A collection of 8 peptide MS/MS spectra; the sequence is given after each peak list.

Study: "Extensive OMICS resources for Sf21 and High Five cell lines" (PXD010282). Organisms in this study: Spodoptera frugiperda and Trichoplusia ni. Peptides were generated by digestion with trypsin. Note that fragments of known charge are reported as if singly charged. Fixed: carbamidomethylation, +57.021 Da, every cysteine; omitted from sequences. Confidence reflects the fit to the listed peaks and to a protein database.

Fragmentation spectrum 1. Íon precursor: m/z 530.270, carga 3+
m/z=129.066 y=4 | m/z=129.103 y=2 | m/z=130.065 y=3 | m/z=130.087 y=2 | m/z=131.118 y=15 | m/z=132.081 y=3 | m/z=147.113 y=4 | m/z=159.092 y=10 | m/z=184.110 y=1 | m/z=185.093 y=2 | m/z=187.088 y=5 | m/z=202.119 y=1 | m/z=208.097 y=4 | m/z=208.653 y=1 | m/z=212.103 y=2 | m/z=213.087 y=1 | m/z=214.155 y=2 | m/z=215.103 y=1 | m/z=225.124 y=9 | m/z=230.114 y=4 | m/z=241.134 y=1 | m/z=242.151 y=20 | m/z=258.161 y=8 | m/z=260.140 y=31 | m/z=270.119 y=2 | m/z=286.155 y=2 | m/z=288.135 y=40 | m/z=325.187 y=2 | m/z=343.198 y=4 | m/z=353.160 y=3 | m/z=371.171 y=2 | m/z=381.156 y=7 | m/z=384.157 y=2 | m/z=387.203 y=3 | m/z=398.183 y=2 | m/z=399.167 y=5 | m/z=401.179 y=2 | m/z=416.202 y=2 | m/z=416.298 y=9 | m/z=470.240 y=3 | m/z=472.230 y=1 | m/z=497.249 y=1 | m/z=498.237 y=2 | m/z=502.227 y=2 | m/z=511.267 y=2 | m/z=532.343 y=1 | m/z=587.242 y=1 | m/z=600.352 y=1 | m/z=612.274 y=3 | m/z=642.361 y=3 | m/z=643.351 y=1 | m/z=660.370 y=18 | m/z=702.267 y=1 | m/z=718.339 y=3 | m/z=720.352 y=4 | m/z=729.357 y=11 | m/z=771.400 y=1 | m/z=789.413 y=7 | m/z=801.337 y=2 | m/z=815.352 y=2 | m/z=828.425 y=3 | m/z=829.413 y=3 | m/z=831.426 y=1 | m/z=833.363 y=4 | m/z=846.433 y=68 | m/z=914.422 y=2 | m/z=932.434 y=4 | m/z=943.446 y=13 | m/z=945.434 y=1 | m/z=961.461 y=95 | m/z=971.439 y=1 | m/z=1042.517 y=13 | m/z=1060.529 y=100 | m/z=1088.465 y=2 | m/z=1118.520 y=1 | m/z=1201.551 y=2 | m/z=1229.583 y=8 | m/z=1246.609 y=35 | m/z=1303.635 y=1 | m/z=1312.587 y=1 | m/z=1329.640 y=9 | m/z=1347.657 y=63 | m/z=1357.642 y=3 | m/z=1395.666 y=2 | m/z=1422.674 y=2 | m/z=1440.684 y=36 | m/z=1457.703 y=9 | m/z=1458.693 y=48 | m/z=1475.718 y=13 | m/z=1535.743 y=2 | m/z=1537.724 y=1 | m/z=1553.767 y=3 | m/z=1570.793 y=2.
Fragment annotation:
y1	147.113
y3	416.298
y3 2+	208.653
y5	660.370
y6	789.413
y7	846.433
y8	961.461
y9	1060.529
y10	1246.609
y11	1347.657
y12	1475.718
b2	242.151
b3	343.198
y1-H2O	129.103
y1-NH3	130.087
y5-H2O	642.361
y6-H2O	771.400
y7-H2O	828.425
y7-NH3	829.413
y8-H2O	943.446
y8-H2O 2+	472.230
y9-H2O	1042.517
y10-NH3	1229.583
y11-H2O	1329.640
y12-H2O	1457.703
y12-NH3	1458.693
y12-H2O 2+	729.357
b2-NH3	225.124
b3-H2O	325.187
b4-H2O	511.267
b11-NH3	1312.587
a2	214.155
internal-QT-CO	202.119
internal-QT-H2O	212.103
internal-VD	215.103
internal-QT	230.114
internal-WV-CO	258.161
internal-TW-CO	260.140
internal-WV	286.155
internal-TW	288.135
internal-TWV	387.203
internal-EDR	401.179
Imm-W	159.092
ID: IQTWVDGEEDRLK
Confidence: 99%

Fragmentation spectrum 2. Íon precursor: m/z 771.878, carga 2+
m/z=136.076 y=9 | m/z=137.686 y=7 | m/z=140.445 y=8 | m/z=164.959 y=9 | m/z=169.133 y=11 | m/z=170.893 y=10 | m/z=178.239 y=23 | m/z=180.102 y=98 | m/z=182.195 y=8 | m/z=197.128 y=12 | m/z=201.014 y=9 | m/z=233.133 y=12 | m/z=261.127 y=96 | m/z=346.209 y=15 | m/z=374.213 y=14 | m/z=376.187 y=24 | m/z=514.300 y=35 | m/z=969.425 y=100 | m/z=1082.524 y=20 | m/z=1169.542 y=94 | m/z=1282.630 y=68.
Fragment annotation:
y3	346.209
y9	969.425
y10	1082.524
y11	1169.542
y12	1282.630
b2	261.127
b3	374.213
b2-CH4SO	197.128
a2	233.133
Imm-Y	136.076
ID: LM(ox)LSLGNDSSYAQK
Confidence: 90%

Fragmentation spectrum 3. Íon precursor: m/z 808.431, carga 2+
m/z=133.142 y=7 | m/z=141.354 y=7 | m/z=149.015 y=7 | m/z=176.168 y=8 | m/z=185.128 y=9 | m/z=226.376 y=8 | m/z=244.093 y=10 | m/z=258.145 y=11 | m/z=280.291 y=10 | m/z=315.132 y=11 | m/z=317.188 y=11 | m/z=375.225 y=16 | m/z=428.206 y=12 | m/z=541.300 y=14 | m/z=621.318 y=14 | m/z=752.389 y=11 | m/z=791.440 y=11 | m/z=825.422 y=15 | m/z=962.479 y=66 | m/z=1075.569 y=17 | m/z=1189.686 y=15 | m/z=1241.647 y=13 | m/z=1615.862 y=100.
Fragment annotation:
y3	375.225
y7	825.422
y8	962.479
y9	1075.569
b2	185.128
b4	428.206
b5	541.300
b7	791.440
b11	1241.647
b11 2+	621.318
y2-H2O	258.145
p	1615.862
internal-DQ	244.093
internal-ADQ	315.132
ID: LADQLIHNAHQVEK
Confidence: 90%

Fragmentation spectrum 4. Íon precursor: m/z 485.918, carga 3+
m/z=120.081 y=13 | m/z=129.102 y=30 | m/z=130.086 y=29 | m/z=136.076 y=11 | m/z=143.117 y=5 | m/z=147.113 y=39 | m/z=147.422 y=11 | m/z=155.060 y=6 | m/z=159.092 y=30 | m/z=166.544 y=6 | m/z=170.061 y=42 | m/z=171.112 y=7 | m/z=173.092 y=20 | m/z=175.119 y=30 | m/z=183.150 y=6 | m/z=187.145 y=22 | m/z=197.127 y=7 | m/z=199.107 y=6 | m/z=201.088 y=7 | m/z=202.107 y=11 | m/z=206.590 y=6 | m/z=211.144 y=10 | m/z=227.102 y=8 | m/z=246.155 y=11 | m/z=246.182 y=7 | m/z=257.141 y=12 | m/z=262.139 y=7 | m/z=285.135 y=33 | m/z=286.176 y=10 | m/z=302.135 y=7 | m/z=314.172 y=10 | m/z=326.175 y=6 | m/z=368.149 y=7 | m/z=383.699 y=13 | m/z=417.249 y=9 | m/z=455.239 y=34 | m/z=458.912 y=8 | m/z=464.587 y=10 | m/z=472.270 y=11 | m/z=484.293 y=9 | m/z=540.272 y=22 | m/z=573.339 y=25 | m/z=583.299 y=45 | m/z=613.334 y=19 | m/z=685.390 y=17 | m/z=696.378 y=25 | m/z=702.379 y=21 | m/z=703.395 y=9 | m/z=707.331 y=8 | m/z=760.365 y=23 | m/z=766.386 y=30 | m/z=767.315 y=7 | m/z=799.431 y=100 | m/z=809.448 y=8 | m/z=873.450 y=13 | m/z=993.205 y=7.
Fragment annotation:
y1	147.113
y2	246.182
y4	484.293
y5	613.334
y6	760.365
y7	873.450
b2	285.135
b4	455.239
b5	583.299
b6	696.378
y1-H2O	129.102
y1-NH3	130.086
y7-CH4SO	809.448
a2	257.141
p-CH4SO 3+	464.587
Imm-F	120.081
ID: HFGLQLM(ox)EHTVK
Confidence: 99%

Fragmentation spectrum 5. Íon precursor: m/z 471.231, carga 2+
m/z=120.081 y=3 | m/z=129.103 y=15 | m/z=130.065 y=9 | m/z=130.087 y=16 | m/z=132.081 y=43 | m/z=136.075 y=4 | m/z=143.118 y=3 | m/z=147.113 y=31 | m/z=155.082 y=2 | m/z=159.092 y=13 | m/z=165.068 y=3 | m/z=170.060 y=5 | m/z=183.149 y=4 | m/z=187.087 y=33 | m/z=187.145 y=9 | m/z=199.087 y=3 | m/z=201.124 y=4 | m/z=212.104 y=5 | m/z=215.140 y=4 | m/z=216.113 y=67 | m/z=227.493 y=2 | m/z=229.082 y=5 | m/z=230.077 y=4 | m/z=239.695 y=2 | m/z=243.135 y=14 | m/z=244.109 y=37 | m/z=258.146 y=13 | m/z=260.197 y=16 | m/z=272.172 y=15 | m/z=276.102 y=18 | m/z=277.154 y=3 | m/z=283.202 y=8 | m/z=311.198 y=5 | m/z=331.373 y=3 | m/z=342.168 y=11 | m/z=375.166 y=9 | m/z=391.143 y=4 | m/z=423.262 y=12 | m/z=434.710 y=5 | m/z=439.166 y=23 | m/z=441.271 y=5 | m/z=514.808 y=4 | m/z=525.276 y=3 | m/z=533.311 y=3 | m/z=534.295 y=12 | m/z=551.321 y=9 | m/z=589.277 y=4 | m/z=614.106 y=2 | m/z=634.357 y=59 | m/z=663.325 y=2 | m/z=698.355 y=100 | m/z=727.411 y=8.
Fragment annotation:
y1	147.113
y2	260.197
y3	423.262
y4	551.321
y5	698.355
b2	244.109
b3	391.143
y1-H2O	129.103
y1-NH3	130.087
y4-H2O	533.311
y4-NH3	534.295
y5-CH4SO	634.357
a2	216.113
internal-M(ox)Q	276.102
internal-YI	277.154
internal-M(ox)QY	439.166
Imm-Y	136.075
Imm-W	159.092
ID: GWM(ox)QYIK
Confidence: 99%

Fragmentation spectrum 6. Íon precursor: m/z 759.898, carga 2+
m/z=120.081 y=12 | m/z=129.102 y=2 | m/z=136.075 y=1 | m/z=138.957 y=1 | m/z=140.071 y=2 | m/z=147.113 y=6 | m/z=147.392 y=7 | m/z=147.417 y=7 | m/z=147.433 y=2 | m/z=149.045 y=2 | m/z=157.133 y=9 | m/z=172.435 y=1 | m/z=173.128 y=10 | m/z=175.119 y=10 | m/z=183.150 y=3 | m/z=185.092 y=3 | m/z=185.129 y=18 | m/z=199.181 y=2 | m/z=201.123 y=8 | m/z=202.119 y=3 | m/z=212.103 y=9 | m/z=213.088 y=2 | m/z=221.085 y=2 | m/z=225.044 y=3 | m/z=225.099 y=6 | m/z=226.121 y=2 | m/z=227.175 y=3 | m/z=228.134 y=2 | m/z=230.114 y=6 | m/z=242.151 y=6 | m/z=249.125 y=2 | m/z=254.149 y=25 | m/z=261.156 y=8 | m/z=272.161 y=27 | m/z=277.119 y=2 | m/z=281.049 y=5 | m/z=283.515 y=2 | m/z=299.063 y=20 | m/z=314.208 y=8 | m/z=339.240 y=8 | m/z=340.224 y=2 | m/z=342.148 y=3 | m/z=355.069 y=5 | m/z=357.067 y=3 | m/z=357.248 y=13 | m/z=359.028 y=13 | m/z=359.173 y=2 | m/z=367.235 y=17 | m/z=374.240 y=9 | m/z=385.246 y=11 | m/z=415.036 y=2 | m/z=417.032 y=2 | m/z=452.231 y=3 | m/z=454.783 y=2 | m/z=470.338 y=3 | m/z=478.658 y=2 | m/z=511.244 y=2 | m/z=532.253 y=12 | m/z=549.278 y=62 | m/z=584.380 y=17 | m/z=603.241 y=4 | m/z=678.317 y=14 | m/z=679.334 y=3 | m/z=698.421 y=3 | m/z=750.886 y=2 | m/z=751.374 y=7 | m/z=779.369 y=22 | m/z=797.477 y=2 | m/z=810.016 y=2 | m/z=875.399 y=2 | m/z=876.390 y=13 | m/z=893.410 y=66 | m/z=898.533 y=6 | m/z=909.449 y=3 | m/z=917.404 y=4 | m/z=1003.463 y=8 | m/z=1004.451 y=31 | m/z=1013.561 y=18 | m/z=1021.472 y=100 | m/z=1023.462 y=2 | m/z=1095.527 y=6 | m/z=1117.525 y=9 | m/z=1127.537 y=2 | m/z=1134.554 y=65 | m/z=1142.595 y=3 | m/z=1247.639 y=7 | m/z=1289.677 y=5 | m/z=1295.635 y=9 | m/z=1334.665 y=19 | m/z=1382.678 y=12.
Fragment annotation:
y1	175.119
y3	452.231
y4	549.278
y5	678.317
y6	779.369
y7	893.410
y8	1021.472
y8 2+	511.244
y9	1134.554
y10	1247.639
y11	1334.665
b2	185.129
b3	272.161
b4	385.246
y4-NH3	532.253
y7-H2O	875.399
y7-NH3	876.390
y8-H2O	1003.463
y8-NH3	1004.451
y9-NH3	1117.525
b3-H2O	254.149
b4-H2O	367.235
a2	157.133
a4	357.248
p-H2O 2+	750.886
internal-SL-CO	173.128
internal-LL-CO	199.181
internal-SL	201.123
internal-PN	212.103
internal-LL	227.175
internal-LQ	242.151
internal-SLL	314.208
Imm-Y	136.075
ID: LASLLQNTEPNYR
Confidence: 99%

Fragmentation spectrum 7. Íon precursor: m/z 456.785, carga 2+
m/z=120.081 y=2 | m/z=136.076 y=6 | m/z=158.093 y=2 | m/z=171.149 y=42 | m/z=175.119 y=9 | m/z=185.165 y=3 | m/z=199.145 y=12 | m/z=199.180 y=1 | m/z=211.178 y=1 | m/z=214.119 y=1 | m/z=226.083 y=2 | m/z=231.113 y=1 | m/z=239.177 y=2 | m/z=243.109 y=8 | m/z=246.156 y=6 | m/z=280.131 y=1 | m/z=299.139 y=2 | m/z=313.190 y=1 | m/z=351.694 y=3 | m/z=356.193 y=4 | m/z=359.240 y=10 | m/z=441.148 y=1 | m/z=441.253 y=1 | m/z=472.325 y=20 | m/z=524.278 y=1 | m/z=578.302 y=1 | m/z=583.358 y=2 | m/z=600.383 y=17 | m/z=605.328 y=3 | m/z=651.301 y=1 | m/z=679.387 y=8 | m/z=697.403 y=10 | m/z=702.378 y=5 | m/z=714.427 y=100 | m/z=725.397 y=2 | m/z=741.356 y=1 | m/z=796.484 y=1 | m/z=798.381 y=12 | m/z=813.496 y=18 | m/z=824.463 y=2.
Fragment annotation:
y1	175.119
y2	246.156
y3	359.240
y4	472.325
y5	600.383
y6	714.427
y7	813.496
b2	199.145
b3	313.190
y1-NH3	158.093
y5-NH3	583.358
y6-NH3	697.403
a2	171.149
internal-VN	214.119
internal-NQ	243.109
internal-NQL	356.193
ID: VVNQLLAR
Confidence: 99%

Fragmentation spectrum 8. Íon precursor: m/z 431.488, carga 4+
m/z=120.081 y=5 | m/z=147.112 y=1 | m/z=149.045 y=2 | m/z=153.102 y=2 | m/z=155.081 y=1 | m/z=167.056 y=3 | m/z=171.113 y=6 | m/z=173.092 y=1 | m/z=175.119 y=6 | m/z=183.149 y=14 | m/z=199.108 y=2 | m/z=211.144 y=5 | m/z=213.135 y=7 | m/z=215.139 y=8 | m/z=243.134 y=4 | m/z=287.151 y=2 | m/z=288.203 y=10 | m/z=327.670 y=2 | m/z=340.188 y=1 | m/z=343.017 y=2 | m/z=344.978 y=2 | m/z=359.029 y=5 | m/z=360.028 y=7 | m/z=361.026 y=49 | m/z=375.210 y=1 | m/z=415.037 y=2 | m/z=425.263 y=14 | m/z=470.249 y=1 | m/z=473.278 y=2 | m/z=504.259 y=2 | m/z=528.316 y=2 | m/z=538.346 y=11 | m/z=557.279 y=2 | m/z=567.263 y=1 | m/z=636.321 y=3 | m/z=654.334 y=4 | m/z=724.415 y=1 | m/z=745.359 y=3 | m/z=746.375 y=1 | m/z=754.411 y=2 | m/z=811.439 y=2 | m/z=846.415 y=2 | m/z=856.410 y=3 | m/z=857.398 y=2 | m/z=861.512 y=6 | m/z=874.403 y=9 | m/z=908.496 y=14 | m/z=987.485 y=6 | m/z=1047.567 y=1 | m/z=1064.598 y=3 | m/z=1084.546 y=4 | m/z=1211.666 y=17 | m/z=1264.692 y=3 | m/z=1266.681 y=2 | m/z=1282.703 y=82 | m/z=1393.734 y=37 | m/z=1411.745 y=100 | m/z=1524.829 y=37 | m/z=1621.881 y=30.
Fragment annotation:
y1	175.119
y2	288.203
y3	425.263
y3 2+	213.135
y4	538.346
y6	724.415
y7	811.439
y8	908.496
y9	1064.598
y10	1211.666
y11	1282.703
y12	1411.745
y13	1524.829
y14	1621.881
b2	199.108
y9-NH3	1047.567
y11-H2O	1264.692
y12-H2O	1393.734
y13-NH3 2+	754.411
a2	171.113
internal-PL-CO	183.149
internal-PL	211.144
internal-LE-CO	215.139
internal-LE	243.134
internal-PLE	340.188
internal-EAFR	504.259
Imm-F	120.081
ID: TPLEAFRPSGEIHLR
Confidence: 99%